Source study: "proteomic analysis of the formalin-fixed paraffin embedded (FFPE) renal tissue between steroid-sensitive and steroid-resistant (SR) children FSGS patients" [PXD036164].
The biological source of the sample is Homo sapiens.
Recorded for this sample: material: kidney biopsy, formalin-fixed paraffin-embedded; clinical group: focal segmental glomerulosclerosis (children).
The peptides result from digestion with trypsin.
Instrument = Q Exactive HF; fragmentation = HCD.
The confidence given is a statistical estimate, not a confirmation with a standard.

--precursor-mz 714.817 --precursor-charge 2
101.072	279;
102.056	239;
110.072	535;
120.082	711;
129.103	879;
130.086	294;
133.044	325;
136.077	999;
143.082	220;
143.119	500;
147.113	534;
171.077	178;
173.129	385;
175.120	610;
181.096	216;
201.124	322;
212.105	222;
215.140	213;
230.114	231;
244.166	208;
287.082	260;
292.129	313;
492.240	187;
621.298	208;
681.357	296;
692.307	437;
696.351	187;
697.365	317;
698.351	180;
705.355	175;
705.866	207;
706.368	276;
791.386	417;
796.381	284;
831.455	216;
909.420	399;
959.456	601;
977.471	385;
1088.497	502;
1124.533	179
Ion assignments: imm. E at 102.056, imm. F at 120.082, y1-H2O at 129.103, y1-NH3 at 130.086, imm. C(cam) at 133.044, y1 at 147.113, b3-H2O at 287.082, y4 at 492.240, y6 at 692.307, y7 at 791.386, y8-H2O at 959.456, y8 at 977.471, y9 at 1124.533
Candidate: GSC[Carbamidomethyl]FWVAESEEK [0.99]
Monoisotopic mass: 1427.6027 Da | Bond coverage: 6 of 11 | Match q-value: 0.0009 | Measured neutral mass: 1427.619 Da